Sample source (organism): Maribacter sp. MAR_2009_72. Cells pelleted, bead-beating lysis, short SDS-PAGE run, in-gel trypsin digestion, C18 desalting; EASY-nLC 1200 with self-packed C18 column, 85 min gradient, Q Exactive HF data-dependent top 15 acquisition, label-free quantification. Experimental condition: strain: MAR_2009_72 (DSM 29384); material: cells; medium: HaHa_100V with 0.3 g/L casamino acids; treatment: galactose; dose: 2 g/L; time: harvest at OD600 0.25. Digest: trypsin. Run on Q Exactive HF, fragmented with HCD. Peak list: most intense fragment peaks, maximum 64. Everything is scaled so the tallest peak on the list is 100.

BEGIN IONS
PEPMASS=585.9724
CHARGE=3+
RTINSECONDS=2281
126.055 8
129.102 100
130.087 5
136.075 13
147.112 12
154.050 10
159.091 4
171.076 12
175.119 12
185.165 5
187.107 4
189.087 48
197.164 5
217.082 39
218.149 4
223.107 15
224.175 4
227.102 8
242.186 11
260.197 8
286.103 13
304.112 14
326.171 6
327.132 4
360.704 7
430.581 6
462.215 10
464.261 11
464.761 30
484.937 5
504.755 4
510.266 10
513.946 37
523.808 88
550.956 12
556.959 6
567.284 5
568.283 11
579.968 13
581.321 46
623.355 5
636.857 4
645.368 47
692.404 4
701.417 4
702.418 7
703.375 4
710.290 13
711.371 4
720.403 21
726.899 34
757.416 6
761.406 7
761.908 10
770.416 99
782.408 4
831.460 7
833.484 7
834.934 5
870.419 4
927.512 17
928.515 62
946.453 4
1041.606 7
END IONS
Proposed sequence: SESYKDGRIPLSTFR, 0.99
Share of listed intensity explained: 58%
Backbone bonds with an ion: 11 of 14
Protein: Small ribosomal subunit protein uS3 (rpsC, A0A1H4N9W7)
Location: 164-178
Observed mass: 1754.895 Da
Order taken from the database: G7-R8, S12-F14
Labelled peaks: 770.416: y_13^2+, 523.808: y_9^2+, 189.087: a_2, 645.368: y_11^2+, 581.321: y_10^2+, 217.082: b_2, 513.946: y_13^3+, 726.899: y_12^2+, 720.403: y_6, 304.112: b_3, 579.968: parent-H2O^3+, 136.075: Y immonium, 286.103: b_3-H2O, 175.119: y_1, 510.266: y_4, 761.908: y_13-NH3^2+, 462.215: b_8^2+, 360.704: y_6^2+, 761.406: y_13-H2O^2+, 833.484: y_7, 556.959: y_14^3+, 484.937: y_12^3+, 567.284: b_10^2+, 623.355: y_5, 834.934: y_14^2+, 636.857: y_11-NH3^2+, 703.375: y_6-NH3